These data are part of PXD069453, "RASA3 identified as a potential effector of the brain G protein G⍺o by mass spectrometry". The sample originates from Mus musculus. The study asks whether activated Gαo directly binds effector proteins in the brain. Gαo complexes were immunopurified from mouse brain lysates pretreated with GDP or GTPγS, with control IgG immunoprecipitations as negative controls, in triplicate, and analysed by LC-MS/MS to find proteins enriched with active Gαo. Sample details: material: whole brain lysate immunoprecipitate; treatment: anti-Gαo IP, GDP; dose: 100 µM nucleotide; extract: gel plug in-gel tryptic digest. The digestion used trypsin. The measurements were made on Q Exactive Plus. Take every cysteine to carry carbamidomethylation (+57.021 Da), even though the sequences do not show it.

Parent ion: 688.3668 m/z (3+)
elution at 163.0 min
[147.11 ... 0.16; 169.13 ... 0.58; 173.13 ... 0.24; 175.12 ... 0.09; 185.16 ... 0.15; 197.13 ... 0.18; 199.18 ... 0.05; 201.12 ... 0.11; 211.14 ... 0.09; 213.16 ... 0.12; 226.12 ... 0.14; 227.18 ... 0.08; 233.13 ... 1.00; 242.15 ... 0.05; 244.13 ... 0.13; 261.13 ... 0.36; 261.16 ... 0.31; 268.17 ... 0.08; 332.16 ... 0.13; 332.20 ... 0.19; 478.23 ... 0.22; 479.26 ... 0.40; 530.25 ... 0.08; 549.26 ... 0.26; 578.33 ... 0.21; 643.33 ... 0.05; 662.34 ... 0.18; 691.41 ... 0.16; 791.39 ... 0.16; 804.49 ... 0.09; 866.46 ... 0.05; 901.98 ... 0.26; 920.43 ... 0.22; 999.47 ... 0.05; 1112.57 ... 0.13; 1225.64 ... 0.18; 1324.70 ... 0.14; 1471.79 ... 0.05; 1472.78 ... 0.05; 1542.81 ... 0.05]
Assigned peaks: {"y_1+ +K": 147.11, "y_2+ +N": 261.16, "y_3+ +A": 332.20, "y_4+ +F": 479.26, "y_5+ +V": 578.33, "y_6+ +L": 691.41, "y_7+ +L": 804.49, "b_2+ +M(+15.99)L": 261.13, "b_3+ +A": 332.16, "b_15++": 866.46, "b_16++ +A": 901.98, "y_2-NH3+": 244.13, "b_2-CH4SO+": 197.13, "b_3-CH4SO+": 268.17, "a_2+": 233.13, "int(VL-CO)": 185.16, "int(LL-CO)": 199.18, "int(VL)": 213.16, "int(LL)": 227.18}
Call: M(+15.99)LAEDELRDAVLLVFANK (prob. 99%)
PTMs: oxidation on M1; Elemental formula: C91H151N23O29S; Mass error: +0.8 ppm; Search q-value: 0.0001; Stretches of unproven order: M1-L2, E4-V11